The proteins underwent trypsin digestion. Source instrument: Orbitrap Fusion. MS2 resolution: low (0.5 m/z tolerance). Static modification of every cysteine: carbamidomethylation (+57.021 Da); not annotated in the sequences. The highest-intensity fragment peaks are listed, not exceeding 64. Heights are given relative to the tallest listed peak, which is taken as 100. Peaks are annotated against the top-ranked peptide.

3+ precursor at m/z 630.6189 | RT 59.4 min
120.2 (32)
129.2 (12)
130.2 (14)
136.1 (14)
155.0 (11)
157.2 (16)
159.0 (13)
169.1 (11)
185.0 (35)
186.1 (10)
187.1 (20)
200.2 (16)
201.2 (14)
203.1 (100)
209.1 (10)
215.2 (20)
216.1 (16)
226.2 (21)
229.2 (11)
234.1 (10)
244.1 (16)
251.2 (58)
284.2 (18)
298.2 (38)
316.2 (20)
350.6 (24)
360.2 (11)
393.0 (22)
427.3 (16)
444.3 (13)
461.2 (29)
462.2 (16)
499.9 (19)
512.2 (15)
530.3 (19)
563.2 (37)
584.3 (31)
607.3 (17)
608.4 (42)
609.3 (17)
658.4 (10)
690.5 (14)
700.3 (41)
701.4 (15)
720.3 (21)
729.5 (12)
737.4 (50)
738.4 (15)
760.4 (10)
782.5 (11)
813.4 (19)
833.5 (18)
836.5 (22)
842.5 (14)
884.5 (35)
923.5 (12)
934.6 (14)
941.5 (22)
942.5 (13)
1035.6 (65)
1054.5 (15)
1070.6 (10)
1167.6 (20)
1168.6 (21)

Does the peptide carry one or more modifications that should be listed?
No modification to report.

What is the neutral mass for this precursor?
1888.835 Da, i.e. (m/z − 1.00728) × 3.

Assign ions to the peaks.
imm. F	120.2
y1-H2O	157.2
imm. W	159.0
a2	251.2
b3	393.0
b9-H2O 2+	530.3
y5	563.2
y10 2+	584.3
y6	700.3
y6 13C	701.4
y7	813.4
y8	884.5
y9	1070.6
y10	1167.6

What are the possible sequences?
FMNESNPWALHGMAER
Est. probability: 99%